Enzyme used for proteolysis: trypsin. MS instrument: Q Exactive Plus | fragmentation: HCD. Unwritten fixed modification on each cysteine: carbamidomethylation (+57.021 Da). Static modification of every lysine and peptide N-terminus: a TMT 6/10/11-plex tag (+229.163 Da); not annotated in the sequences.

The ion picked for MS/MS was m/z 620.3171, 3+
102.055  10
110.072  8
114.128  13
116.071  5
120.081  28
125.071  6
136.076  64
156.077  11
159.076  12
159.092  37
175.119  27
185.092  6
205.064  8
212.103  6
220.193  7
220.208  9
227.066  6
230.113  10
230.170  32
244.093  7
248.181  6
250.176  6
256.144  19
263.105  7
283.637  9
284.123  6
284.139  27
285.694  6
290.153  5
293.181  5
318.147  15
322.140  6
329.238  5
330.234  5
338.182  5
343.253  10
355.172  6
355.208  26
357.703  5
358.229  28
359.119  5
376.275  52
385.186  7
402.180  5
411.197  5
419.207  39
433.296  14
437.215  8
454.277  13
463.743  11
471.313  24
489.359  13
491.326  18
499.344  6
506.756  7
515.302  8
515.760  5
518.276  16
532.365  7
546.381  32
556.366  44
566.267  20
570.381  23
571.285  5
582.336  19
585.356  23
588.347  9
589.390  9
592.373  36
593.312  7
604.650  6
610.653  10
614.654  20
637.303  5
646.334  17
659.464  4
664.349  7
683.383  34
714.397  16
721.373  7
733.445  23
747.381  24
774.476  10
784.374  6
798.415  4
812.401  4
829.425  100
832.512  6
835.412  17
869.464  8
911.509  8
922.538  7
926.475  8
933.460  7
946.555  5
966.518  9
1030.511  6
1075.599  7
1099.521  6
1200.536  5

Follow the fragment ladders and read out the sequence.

Converting the precursor at m/z 620.3171 (3+) to neutral mass gives 1857.929 Da.

From a start of water plus a proton (19.018), the y ions read from the C-terminal end:
y1 175.119: +156.101 = R
y3 419.207: +244.088 = maybe D + E, or M(+15.99) + P; order not shown
y4 518.276: +99.069 = V
y5 646.334: +128.058 = Q
y6 747.381: +101.047 = T
y7 933.460: +186.079 = W
y8 1030.511: +97.051 = P
Between the last y ion and the whole peptide (MH+): 828.43 = residues left unassigned

Start at 1.007 (a proton) and follow the b series from the N-terminus:
b1 358.229: +357.222 = Q with the terminal +229.16
b2 471.313: +113.084 = L/I
b3 585.356: +114.043 = N
b4 714.397: +129.041 = E
b5 829.425: +115.028 = D
b6 926.475: +97.050 = P

The steps fix QLNEDPWTQV[244.088]R, where a mass stands for residues that they leave open. Read L as L or I.

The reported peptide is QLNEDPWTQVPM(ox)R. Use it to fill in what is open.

244.088 Da is PM(ox), whose residues add up to 244.088.
Its calculated mass is 1857.925 Da, and the precursor gives 1857.929.

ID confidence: very strong
Fragment matches:
829.425: b5
419.207: y3
159.092: imm(W)
683.383: y6-CH4SO
230.170: cleaved tag
358.229: b1
175.119: y1
355.208: y3-CH4SO
747.381: y6
471.313: b2
585.356: b3
582.336: y5-CH4SO
646.334: y5
714.397: b4
518.276: y4
454.277: y4-CH4SO
102.055: imm(E)
966.518: y8-CH4SO
869.464: y7-CH4SO
926.475: b6
506.756: y8-H2O^2
933.460: y7
385.186: int. PWT
1030.511: y8
402.180: y3-NH3
515.760: y8^2
330.234: a1
359.119: int. NED
812.401: b5-NH3